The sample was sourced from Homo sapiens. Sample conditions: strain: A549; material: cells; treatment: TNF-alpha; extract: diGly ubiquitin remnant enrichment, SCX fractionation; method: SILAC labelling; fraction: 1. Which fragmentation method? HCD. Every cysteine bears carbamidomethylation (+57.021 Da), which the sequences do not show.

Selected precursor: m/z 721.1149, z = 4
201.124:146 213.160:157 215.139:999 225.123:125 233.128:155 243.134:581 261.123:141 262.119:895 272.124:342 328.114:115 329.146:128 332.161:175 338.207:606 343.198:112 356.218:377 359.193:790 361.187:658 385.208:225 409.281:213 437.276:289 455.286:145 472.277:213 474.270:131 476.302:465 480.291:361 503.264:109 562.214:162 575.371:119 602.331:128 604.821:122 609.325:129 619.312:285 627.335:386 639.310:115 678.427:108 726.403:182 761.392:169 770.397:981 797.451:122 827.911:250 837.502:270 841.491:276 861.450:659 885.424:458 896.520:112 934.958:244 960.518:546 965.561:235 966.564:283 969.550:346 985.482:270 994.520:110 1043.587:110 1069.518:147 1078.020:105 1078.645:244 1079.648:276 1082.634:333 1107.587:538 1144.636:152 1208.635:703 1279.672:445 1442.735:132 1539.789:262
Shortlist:
1. EILVGDVGQTVDDPYATFVKM(+15.99)LPDKD [uncertain, 60%]
Matched peaks:
201.124 146 none
213.160 157 none
215.139 999 a2+
225.123 125 b2-H2O+
233.128 155 none
243.134 581 b2+
261.123 141 none
262.119 895 none
272.124 342 int VGD
328.114 115 int DDP
329.146 128 int GDVG
332.161 175 int PYA
338.207 606 b3-H2O+
343.198 112 none
356.218 377 b3+
359.193 790 none
361.187 658 none
385.208 225 int LVGD
409.281 213 none
437.276 289 b4-H2O+
455.286 145 b4+
472.277 213 none
474.270 131 none
476.302 465 none
480.291 361 none
503.264 109 none
562.214 162 none
575.371 119 none
602.331 128 none
604.821 122 none
609.325 129 b6-H2O+
619.312 285 none
627.335 386 b6+
639.310 115 none
678.427 108 none
726.403 182 b7+
761.392 169 none
770.397 981 none
797.451 122 none
827.911 250 none
837.502 270 none
841.491 276 none
861.450 659 none
885.424 458 none
896.520 112 none
934.958 244 none
960.518 546 none
965.561 235 none
966.564 283 none
969.550 346 none
985.482 270 none
994.520 110 b10-H2O+
1043.587 110 none
1069.518 147 y19-H2O++
1078.020 105 none
1078.645 244 none
1079.648 276 none
1082.634 333 none
1107.587 538 none
1144.636 152 none
1208.635 703 none
1279.672 445 none
1442.735 132 none
1539.789 262 none